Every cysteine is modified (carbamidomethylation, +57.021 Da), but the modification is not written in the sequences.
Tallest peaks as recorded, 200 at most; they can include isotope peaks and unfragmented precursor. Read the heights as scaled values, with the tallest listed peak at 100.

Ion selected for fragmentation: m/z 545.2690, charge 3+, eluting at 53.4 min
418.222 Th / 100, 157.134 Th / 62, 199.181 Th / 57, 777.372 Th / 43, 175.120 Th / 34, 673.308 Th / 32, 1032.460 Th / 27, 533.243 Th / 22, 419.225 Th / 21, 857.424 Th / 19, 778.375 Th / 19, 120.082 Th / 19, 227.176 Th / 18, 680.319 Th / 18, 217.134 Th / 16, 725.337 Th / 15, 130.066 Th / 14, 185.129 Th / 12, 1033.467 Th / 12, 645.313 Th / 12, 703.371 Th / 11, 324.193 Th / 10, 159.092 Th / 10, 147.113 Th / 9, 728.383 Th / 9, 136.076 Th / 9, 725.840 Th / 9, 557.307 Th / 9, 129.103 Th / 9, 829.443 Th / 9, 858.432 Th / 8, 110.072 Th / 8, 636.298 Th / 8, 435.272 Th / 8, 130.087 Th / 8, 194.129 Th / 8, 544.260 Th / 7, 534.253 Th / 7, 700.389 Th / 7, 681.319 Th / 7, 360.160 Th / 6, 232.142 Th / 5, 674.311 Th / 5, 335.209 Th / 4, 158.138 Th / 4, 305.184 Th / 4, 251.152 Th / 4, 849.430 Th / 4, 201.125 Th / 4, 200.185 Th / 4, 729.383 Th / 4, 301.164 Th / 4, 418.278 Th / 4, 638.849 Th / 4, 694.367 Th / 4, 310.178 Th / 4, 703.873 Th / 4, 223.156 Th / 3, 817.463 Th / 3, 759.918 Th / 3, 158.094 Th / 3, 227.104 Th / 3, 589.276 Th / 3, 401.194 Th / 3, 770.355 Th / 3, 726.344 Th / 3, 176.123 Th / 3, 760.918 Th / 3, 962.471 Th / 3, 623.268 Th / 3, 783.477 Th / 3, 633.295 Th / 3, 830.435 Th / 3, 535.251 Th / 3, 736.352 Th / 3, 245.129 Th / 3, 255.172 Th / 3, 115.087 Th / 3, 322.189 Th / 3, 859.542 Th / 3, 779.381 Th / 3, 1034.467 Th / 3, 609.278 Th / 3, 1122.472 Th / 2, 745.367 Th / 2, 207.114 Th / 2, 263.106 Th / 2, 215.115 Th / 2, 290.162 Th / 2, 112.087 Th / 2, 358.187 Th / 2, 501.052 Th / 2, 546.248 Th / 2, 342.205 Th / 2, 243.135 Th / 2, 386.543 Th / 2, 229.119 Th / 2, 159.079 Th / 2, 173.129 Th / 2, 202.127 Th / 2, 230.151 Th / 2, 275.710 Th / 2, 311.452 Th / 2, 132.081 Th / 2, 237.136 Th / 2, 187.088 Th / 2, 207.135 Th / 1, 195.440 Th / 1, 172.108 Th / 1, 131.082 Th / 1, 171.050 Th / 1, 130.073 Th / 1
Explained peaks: 175.120: y1 +R, 232.142: y2 +G, 418.222: y3 +W, 680.319: y5 +FD, 777.372: y6 +P, 725.337: y12^2+, 185.129: b2 +AL, 728.383: b7, 857.424: b8 +E, 158.094: y1-NH3, 215.115: y2-NH3, 401.194: y3-NH3, 157.134: a2, 700.389: a7, 217.134: int. PF-CO, 227.104: int. EP, 245.129: int. PF, 263.106: int. FD, 301.164: int. GSR, 358.187: int. GSRG, 360.160: int. PFD, 112.087: imm. R-NH3, 120.082: imm. F, 159.092: imm. W, 158.138: a2 isotope, 176.123: y1 isotope, 419.225: y3 isotope, 681.319: y5 isotope, 725.840: y12^2+ isotope, 726.344: y12^2+ 2nd isotope, 729.383: b7 isotope, 778.375: y6 isotope, 779.381: y6 2nd isotope, 858.432: b8 isotope
Top candidate: ALGSRGWEPFDWGR (99%)
Modifications: none
Molecular formula: C75H104N22O20
Monoisotopic mass: 1632.7797 Da
Precursor error: +3.3 ppm
Explained intensity: 51%
Cleavages seen: 7 of 13

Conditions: The sample analysed here came from Homo sapiens. For digestion, trypsin was used. Fragmentation was carried out by HCD.